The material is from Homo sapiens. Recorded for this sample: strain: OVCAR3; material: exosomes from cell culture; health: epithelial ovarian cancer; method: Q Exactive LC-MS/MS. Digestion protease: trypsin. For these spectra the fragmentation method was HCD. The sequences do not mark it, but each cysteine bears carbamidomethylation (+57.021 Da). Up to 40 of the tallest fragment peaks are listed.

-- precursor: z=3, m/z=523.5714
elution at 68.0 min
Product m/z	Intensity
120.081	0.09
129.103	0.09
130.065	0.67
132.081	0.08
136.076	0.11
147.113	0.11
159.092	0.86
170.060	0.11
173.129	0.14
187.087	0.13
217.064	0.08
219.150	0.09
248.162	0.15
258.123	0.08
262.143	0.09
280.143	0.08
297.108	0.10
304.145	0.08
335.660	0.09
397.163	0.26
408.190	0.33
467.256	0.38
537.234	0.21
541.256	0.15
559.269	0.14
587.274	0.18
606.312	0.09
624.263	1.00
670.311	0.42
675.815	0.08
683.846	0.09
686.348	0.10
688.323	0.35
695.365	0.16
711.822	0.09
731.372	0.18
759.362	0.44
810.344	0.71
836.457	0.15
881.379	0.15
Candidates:
  M[Oxidation]RPWTAWSECTK (confidence 99%)
Molecular formula: C68H101N19O20S2
Intensity explained: 64%
Bond coverage: 9 of 11
From protein: Spondin-1 (SPON1, Q9HCB6)
Position in protein: 757-768
Neutral mass: 1567.692 Da
Matched peaks: 624.263 = y5, 159.092 = W immonium, 810.344 = y6, 759.362 = b6, 670.311 = b5-H2O, 688.323 = b5, 408.190 = y3, 397.163 = y6-NH3²⁺, 537.234 = y4, 587.274 = b4, 695.365 = b6-CH4SO, 248.162 = y2, 881.379 = y7, 147.113 = y1, 129.103 = y1-H2O, 335.660 = b5-H2O²⁺, 258.123 = AW internal, 304.145 = b2